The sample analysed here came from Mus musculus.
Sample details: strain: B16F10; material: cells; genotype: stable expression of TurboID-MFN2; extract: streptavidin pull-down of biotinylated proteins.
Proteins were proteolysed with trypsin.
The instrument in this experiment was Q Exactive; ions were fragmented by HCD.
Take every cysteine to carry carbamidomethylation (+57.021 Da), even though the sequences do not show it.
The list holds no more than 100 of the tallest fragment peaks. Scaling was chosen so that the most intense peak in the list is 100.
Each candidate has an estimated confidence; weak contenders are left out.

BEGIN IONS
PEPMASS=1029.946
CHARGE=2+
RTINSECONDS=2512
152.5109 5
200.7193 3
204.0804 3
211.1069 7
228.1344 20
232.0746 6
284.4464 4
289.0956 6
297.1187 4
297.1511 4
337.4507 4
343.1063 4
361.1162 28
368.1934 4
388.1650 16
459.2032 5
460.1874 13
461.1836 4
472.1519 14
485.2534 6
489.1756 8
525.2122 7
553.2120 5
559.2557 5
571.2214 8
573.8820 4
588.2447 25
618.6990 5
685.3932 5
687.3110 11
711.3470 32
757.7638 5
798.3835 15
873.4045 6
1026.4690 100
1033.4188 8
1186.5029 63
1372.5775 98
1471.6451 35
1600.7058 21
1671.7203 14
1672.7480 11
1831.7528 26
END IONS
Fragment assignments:
- y3 +FYR, 485.2534
- y5 +PE, 711.3470
- y6 +S, 798.3835
- y8 +PM, 1026.4690
- y9 +C, 1186.5029
- y10 +W, 1372.5775
- y11 +V, 1471.6451
- y12 +E, 1600.7058
- y13 +A, 1671.7203
- y14 +C, 1831.7528
- b2 +VQ, 228.1344
- b3 +C, 388.1650
- b4 +A, 459.2032
- b5 +E, 588.2447
- b6 +V, 687.3110
- b7 +W, 873.4045
- b8 +C, 1033.4188
- b2-NH3, 211.1069
- b5-NH3, 571.2214
- int(CA-CO), 204.0804
- int(CA), 232.0746
- int(QC), 289.0956
- int(CAE-H2O), 343.1063
- int(CAE), 361.1162
- int(CAEV), 460.1874
- int(QCAE), 489.1756
Best hit: VQCAEVWCPMSPEFYR
ID confidence: 99%
Share of listed intensity explained: 86%
Backbone bonds with an ion: 10 of 15
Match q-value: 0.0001
Protein's organism: Mus musculus
Neutral mass: 2057.877 Da